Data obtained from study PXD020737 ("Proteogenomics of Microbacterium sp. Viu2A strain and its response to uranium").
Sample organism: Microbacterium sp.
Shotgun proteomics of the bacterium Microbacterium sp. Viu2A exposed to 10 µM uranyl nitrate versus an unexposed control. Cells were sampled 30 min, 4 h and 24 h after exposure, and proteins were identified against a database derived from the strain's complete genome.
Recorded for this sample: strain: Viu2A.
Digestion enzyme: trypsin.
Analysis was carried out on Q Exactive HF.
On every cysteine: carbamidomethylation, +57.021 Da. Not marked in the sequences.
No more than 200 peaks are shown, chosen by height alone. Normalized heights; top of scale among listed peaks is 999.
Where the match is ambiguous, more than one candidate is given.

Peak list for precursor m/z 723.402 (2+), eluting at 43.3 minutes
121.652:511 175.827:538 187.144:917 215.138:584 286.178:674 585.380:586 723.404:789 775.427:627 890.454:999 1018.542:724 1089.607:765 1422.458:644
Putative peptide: TLAAAKDVTLDTAR [90%]
Molecular formula: C61H108N18O22 | Calculated monoisotopic mass: 1444.7886 Da | Explained intensity: 73% | Backbone bonds with an ion: 6 of 13 | Neutral mass: 1444.789 Da | Stretches of unproven order: T1-L2, V8-R14
Fragment matches: 187.14 a2 | 215.14 b2 | 286.18 b3 | 723.40 p^2 | 775.43 y7 | 890.45 y8 | 1018.54 y9 | 1089.61 y10